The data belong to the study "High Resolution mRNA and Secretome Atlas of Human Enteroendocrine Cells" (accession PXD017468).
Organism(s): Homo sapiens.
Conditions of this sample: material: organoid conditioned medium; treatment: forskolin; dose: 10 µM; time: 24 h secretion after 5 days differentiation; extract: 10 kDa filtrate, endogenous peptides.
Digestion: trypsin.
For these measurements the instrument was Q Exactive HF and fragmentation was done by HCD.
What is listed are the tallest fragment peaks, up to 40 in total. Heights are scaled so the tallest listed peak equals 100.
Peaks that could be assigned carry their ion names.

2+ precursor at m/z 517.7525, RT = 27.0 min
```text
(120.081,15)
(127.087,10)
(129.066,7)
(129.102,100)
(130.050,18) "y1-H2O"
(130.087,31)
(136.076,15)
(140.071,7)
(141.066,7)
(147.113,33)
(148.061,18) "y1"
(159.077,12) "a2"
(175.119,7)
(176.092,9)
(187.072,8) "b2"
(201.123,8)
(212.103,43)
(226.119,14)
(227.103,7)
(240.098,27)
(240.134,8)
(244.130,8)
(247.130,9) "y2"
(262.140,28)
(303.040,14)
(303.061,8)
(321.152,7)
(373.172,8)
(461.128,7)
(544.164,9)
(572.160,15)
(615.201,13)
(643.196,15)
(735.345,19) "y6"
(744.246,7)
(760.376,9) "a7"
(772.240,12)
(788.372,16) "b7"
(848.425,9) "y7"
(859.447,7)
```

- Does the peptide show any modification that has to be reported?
  None to report.

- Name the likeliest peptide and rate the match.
  DAINRSMVE [confident]

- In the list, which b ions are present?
  b2 and b7.

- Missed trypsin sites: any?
  After R5; 1 in total.

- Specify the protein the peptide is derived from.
  Desmoplakin (DSP, P15924), residues 2787 to 2795.